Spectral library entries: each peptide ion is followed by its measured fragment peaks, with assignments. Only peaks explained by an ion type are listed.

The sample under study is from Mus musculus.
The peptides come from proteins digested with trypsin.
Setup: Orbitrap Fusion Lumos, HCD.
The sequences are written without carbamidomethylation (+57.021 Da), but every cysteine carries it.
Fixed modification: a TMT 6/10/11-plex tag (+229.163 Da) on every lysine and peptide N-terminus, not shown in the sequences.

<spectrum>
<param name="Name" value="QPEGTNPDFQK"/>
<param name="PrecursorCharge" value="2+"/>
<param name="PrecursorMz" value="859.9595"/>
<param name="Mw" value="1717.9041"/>
<mz>230.170 358.229 863.481 1361.686 330.234 651.402 376.276 856.435 1135.593 1068.513 504.334 977.524 499.214 584.324 742.393 766.429 227.102 641.346 851.445 556.330 1078.566 1215.584 960.496 681.347 284.124 850.958 749.402 1051.489 838.429 487.308 385.172</mz>
<int>100.0 79.2 75.3 64.7 56.5 53.5 27.8 23.4 19.7 19.0 17.6 14.0 10.3 8.2 7.4 6.1 5.8 5.7 5.5 5.3 5.3 5.1 5.0 4.4 4.2 3.9 3.8 3.5 3.3 3.2 3.1</int>
<assignment>"whole tag" "b1" "y5" "y10" "a1" "y3" "y1" "b6" "y8" "b8" "y2" "y6" "internal-PEGTN" "b3" "b5" "y4" "internal-PE" "b4" "prec-NH3++" "a3" "y7" "b9" "y6-NH3" "y10++" "internal-PEG" "prec-H2O++" "y4-NH3" "b8-NH3" "b6-H2O" "y2-NH3" "internal-PEGT"</assignment>
</spectrum>
ID confidence: 99%

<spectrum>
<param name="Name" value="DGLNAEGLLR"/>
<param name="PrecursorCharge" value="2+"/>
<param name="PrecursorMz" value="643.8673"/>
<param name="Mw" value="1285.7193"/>
<mz>942.536 345.197 886.446 175.119 458.309 230.170 629.345 999.530 700.382 829.425 971.535 271.177 772.431 515.303 402.219 158.092 925.510 658.388 672.388 755.405 801.429 634.862 487.308 288.203 441.283 258.109 885.515 587.351 635.355 869.421 858.451 924.526 285.156 868.437 356.192 570.326</mz>
<int>100.0 57.3 33.4 24.0 22.1 16.6 16.3 15.5 11.7 11.7 9.2 8.4 4.8 4.4 4.4 4.2 4.1 3.8 3.3 3.3 3.1 3.1 3.0 2.7 2.5 1.9 1.8 1.8 1.8 1.7 1.5 1.5 1.5 1.4 1.4 1.3</int>
<assignment>"y9" "b1" "b7" "y1" "y4" "whole tag" "b4" "b8" "b5" "b6" "a8" "y2-NH3" "y7" "b3" "b2" "y1-NH3" "y9-NH3" "y6" "a5" "y7-NH3" "a6" "prec-H2O++" "a3" "y2" "y4-NH3" "internal-AEG" "y8" "y5" "prec-NH3++" "b7-NH3" "a7" "y9-H2O" "internal-GLN" "b7-H2O" "internal-GLNA" "y5-NH3"</assignment>
</spectrum>
ID confidence: 99%

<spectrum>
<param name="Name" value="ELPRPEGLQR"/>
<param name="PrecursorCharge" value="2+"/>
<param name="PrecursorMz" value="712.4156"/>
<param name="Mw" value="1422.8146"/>
<mz>175.119 359.213 230.170 472.297 473.284 936.509 935.513 699.379 331.218 708.425 444.302 725.451 533.313 286.151 951.548</mz>
<int>100.0 90.4 89.7 58.2 40.4 40.3 38.0 34.0 26.7 20.0 19.2 18.1 17.9 13.2 13.2</int>
<assignment>"y1" "b1" "whole tag" "b2" "y4" "y8-NH3 isotope" "y8-NH3" "y6" "a1" "b4-NH3" "a2" "b4" "y9++" "y2-NH3" "b6"</assignment>
</spectrum>
ID confidence: 98%

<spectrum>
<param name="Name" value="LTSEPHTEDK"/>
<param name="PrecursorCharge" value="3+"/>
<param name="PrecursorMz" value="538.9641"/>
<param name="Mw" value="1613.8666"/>
<mz>660.376 721.392 376.276 620.345 632.381 230.170 235.119 531.334 757.429 420.724 491.303 703.382 444.302 469.251 513.323 343.254 532.959 207.124 429.730 858.451 642.366 955.504 447.748 478.256 315.259 840.440 503.339 602.335 489.266 498.272 239.114 937.494</mz>
<int>100.0 62.0 38.6 32.0 31.4 29.1 24.6 24.5 21.3 17.2 15.7 13.1 11.0 10.8 10.3 9.9 9.7 8.8 8.7 8.6 7.9 6.6 6.4 6.1 5.0 4.5 4.1 3.8 2.5 2.3 2.3 2.3</int>
<assignment>"b4" "y4" "y1" "y3" "a4" "whole tag" "internal-PH" "b3" "b5" "y5-H2O++" "y2" "y4-H2O" "b2" "y6-H2O++" "b3-H2O" "b1" "prec-H2O+++" "internal-PH-CO" "y5++" "y5" "b4-H2O" "y6" "b6++" "y6++" "a1" "y5-H2O" "a3" "y3-H2O" "b7-H2O++" "b7++" "internal-HT" "y6-H2O"</assignment>
</spectrum>
ID confidence: 99%